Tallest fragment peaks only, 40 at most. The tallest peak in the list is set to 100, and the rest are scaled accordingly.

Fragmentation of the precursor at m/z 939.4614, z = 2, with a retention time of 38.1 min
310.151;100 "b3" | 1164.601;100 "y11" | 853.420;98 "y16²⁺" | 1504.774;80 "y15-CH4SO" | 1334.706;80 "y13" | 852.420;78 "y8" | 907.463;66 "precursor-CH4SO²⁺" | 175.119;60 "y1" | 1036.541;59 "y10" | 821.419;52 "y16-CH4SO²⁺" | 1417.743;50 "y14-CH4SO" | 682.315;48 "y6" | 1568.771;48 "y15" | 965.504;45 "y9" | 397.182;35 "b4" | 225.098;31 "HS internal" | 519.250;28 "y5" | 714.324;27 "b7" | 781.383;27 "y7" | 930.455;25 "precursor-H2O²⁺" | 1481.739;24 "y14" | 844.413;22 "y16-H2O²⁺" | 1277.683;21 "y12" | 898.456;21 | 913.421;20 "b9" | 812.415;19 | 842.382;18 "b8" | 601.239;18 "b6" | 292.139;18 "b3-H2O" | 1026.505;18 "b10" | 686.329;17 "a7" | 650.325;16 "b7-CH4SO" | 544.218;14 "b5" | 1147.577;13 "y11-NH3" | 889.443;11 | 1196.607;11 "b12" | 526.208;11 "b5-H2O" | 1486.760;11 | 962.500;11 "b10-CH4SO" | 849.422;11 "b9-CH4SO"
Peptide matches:
  TAHSM[+15.9949]GIQAIAVYSAADR - secure
Elemental formula: C79H128N24O27S
Theoretical neutral mass: 1876.9101 Da
Share of listed intensity explained: 96%
Bond coverage: 13 of 17

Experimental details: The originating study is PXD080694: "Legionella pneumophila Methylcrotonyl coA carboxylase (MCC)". Organisms in this study: Legionella pneumophila subsp. pneumophila and Legionella pneumophila subsp. pneumophila str. Philadelphia 1. Conditions of this sample: strain: Philadelphia 1 (ATCC 33152); extract: StrepXT affinity purification, SDS-PAGE gel band. Digested with trypsin. Acquisition instrument: Orbitrap Exploris 240.